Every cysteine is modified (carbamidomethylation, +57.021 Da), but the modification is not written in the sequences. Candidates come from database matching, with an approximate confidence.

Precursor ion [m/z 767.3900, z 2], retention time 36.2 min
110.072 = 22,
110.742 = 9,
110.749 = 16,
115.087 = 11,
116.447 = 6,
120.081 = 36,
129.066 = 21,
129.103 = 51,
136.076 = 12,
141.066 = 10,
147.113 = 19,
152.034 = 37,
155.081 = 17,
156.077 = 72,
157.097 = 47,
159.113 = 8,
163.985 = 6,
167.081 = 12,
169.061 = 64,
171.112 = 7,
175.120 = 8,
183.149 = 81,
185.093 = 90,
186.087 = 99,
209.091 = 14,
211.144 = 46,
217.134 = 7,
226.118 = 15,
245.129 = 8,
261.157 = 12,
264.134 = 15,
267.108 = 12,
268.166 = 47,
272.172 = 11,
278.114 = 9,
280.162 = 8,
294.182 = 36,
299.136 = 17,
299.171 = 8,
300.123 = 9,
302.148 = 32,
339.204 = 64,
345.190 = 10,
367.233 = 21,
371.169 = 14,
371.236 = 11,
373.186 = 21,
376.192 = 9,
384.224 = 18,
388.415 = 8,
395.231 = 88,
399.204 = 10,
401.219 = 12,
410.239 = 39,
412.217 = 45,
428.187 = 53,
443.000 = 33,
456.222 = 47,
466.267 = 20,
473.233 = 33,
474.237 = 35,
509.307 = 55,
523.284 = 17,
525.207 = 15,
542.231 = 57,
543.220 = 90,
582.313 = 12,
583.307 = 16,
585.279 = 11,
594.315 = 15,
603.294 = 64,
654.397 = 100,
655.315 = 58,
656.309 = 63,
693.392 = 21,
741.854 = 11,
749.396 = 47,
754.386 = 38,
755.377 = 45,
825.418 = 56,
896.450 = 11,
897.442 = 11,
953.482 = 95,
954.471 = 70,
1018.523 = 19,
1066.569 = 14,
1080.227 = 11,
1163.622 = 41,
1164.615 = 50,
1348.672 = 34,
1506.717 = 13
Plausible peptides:
* GQPSPLGAAVINGSQH picked at isotope +1, likely, 65%
* GQ(deam)PSPLGAAVINGSQH, long shot, 20%
Organism: Homo sapiens
Assigned peaks for the first candidate:
110.072 imm H
156.077 y1
169.061 b2-NH3
186.087 b2
267.108 y2-NH3
268.166 int PLG
299.171 int GAAV
339.204 int PLGA
371.169 y3
384.224 int VING
395.231 int PSPL
410.239 int PLGAA
428.187 y4
509.307 int PLGAAV
525.207 y5-NH3
542.231 y5
582.313 y12²⁺
655.315 y6
754.386 y7
825.418 y8
896.450 y9
953.482 y10
1066.569 y11
1163.622 y12

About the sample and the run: organism=Homo sapiens. Fragmentation method: HCD.